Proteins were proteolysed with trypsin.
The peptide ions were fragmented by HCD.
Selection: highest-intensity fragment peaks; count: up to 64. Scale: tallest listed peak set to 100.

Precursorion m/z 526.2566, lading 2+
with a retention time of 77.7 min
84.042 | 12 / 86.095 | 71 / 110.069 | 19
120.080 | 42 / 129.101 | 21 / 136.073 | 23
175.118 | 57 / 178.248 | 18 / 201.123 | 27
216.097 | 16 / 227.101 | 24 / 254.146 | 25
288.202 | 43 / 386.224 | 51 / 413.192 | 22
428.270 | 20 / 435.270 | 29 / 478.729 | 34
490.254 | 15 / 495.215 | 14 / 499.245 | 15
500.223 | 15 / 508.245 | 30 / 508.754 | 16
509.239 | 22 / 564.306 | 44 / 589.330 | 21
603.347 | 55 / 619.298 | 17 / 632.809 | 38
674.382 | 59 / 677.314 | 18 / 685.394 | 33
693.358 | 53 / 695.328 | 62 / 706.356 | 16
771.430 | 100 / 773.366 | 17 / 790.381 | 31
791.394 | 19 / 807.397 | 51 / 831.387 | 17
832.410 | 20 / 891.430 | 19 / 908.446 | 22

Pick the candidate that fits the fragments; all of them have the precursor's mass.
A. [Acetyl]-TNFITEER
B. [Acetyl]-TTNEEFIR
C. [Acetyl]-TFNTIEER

Best fit: B
Series b and y, matched ions: 3 for A, 7 for B and 3 for C.

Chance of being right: 99%
Fragment annotation: 86.095 imm L/I | 120.080 imm F | 175.118 y1+ | 227.101 b2-H2O+ | 288.202 y2+ | 435.270 y3+ | 564.306 y4+ | 693.358 y5+ | 807.397 y6+ | 908.446 y7+